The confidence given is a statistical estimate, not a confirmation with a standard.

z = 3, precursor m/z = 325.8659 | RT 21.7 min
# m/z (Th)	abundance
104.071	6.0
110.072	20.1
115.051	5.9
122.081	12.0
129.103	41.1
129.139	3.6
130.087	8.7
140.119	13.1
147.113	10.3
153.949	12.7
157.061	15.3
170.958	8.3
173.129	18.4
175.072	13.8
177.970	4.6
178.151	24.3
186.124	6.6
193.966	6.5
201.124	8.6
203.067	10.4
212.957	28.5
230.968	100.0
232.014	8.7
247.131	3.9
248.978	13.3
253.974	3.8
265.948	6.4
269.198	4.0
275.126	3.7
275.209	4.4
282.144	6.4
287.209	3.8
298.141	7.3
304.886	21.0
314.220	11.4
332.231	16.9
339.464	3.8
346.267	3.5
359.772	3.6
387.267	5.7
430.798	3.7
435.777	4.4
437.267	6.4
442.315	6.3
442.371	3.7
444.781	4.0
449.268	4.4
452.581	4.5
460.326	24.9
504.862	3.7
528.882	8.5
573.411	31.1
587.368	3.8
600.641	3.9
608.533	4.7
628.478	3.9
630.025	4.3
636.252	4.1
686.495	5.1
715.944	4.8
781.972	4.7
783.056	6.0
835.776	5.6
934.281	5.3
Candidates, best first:
- SDSLIKGKK: 99%
Mods: none | Share of listed intensity explained: 30% | Cleavages seen: 8 of 8 | From protein: Prohibitin-2 (PHB2, Q99623) | Residues: 291-299 | Species: Homo sapiens | Order not fixed by the main ion series: none
Marked peaks: y1 147.11; y2 275.21; y3 332.23; y4 460.33; y5 573.41; y5 2+ 287.21; y6 686.50; y7 2+ 387.27; y8 2+ 444.78; b2 203.07; y1-H2O 129.10; y1-NH3 130.09; y3-H2O 314.22; y4-H2O 442.32; y8-H2O 2+ 435.78; a2 175.07

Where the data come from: The specimen is from Homo sapiens. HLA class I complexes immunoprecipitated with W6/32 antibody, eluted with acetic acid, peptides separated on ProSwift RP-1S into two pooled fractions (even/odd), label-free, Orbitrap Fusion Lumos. Conditions of this sample: strain: HCT116; material: colon cancer cells. Was there a digestion step? No, the peptides were measured without protease treatment. Acquisition was done on Orbitrap Fusion Lumos.